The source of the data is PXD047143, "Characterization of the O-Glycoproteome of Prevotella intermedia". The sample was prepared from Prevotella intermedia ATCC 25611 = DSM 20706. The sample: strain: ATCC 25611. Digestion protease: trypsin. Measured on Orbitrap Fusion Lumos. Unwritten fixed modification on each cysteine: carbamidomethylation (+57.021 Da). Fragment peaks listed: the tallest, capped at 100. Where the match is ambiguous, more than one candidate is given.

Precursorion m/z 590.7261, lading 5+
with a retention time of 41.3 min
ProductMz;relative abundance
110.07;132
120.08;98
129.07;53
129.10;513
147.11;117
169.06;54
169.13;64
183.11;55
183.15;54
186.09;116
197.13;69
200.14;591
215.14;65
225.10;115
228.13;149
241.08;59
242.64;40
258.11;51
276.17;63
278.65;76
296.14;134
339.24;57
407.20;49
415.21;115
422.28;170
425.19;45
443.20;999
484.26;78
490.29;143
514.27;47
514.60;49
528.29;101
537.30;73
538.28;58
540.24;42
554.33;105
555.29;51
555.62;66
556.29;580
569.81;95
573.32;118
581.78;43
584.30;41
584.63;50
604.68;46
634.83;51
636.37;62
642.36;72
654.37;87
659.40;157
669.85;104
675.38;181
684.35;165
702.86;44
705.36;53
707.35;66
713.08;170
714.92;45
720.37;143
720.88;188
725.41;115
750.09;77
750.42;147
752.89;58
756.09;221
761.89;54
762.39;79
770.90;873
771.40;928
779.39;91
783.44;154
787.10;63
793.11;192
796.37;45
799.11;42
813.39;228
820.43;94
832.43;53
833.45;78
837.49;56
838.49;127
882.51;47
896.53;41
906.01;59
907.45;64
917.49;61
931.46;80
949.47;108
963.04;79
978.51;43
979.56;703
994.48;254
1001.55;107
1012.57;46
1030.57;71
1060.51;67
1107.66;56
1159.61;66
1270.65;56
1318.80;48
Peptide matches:
1. HSAFLQEIVNHQVEPIKPVFVDFKK [0.99]
Modified residues: none
Theoretical neutral mass: 2948.5912 Da
Precursor mass error: +1.0 ppm
Cleavages seen: 20 of 24
Neutral mass: 2948.594 Da
Order not fixed by the main ion series: H1-S2, V13-E14, P15-I16, F23-K24
Peak labels: 147.11 = y1, 422.28 = y3, 537.30 = y4, 636.37 = y5, 783.44 = y6, 882.51 = y7, 979.56 = y8, 490.29 = y8^2+, 1107.66 = y9, 554.33 = y9^2+, 659.40 = y11^2+, 837.49 = y14^2+, 906.01 = y15^2+, 963.04 = y16^2+, 642.36 = y16^3+, 1012.57 = y17^2+, 675.38 = y17^3+, 713.08 = y18^3+, 756.09 = y19^3+, 225.10 = b2, 296.14 = b3, 443.20 = b4, 556.29 = b5, 278.65 = b5^2+, 684.35 = b6, 813.39 = b7, 407.20 = b7^2+, 702.86 = b12^2+, 129.10 = y1-H2O, 714.92 = y12-H2O^2+, 425.19 = b4-H2O, 538.28 = b5-H2O, 796.37 = b7-NH3, 415.21 = a4, 528.29 = a5, 169.13 = int(PV-CO), 197.13 = int(PV), 258.11 = int(QE), 276.17 = int(FK), 339.24 = int(PIK), 705.36 = int(PVFVDF), 110.07 = Imm-H, 120.08 = Imm-F
Likely co-fragmented peptide: NITTAEHYLAGIHATR/3 at m/z 589.98, with 228.13 = b2, 484.26 = y4, 654.37 = y6, 725.41 = y7, 838.49 = y8, 1001.55 = y9